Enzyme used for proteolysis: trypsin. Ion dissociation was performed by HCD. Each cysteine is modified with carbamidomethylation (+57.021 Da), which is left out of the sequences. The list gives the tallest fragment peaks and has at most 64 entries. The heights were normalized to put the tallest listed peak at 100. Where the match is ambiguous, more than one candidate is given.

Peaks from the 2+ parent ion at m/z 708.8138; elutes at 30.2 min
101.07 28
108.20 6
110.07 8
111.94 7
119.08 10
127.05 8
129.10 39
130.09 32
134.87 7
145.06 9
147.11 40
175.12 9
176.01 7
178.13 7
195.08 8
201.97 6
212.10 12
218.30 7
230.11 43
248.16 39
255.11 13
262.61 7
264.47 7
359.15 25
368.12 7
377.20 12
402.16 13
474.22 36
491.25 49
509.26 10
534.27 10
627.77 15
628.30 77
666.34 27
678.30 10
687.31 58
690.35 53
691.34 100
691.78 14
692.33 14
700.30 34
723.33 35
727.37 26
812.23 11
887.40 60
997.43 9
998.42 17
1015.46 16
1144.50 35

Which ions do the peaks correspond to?
m/z 147.11: y1 +K
m/z 248.16: y2 +T
m/z 377.20: y3 +E
m/z 491.25: y4 +N
m/z 628.30: y5 +H
m/z 727.37: y6 +V
m/z 887.40: y7 +C
m/z 1015.46: y8 +Q
m/z 1144.50: y9 +E
m/z 145.06: b1 +(carb)-T
m/z 402.16: b3 +QE
m/z 129.10: y1-H2O
m/z 130.09: y1-NH3
m/z 474.22: y4-NH3
m/z 997.43: y8-H2O
m/z 998.42: y8-NH3
m/z 627.77: y10-H2O++
m/z 255.11: b2-H2O
m/z 700.30: prec-NH3++
m/z 101.07: immonium Q
m/z 110.07: immonium H

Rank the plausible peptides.
- (carb)-TQEQCVHNETK, 99%